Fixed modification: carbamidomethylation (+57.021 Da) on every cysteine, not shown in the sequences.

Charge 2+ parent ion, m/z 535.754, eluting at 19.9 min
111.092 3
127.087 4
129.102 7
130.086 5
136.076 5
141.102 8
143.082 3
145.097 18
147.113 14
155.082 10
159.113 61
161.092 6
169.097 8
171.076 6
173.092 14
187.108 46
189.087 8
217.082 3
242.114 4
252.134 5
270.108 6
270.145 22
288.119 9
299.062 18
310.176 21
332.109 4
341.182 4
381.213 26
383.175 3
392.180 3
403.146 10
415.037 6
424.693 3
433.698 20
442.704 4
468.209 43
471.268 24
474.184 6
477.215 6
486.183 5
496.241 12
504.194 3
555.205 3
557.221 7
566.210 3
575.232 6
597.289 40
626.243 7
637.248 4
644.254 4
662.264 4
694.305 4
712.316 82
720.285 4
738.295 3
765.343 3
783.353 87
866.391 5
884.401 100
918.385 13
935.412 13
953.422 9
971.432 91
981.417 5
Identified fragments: y1 +K at 147.113, y2 +Y at 310.176, y3 +A at 381.213, y4 +D at 496.241, y5 +T at 597.289, y6 +D at 712.316, y7 +A at 783.353, y7++ at 392.180, y8 +T at 884.401, y8++ at 442.704, y9 +S at 971.432, b2 +VS at 187.108, y1-H2O at 129.102, y1-NH3 at 130.086, y6-H2O at 694.305, y7-H2O at 765.343, y7-H2O++ at 383.175, y8-H2O at 866.391, y8-H2O++ at 433.698, y9-H2O at 953.422, y9-H2O++ at 477.215, b2-H2O at 169.097, b3-H2O at 270.145, b4-H2O at 341.182, a2 at 159.113, internal TA-CO at 145.097, internal TA-H2O at 155.082, internal ST-CO at 161.092, internal ST-H2O at 171.076, internal TA at 173.092, internal ST at 189.087, internal DT at 217.082, internal TAD-H2O at 270.108, internal TAD at 288.119, internal DTD at 332.109, internal ADTD at 403.146, Imm-Y at 136.076
Proposed peptides:
- VSTADTDAYK 0.99
Mods: none | Molecular formula: C45H71N11O19 | Bonds covered: 9 of 9 | Protein match: Outer membrane porin (SMUL_0627, A0AA86ALN7) | Measured neutral mass: 1069.493 Da

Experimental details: The study covers Sulfurospirillum multivorans and Sulfurospirillum cavolei NBRC 109482. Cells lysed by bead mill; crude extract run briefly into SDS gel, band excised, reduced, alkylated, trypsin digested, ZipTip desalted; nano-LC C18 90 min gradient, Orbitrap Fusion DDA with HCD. Recorded for this sample: material: cells; extract: crude extract, short SDS gel cleanup. The digesting enzyme was trypsin. Acquired on Orbitrap Fusion with HCD.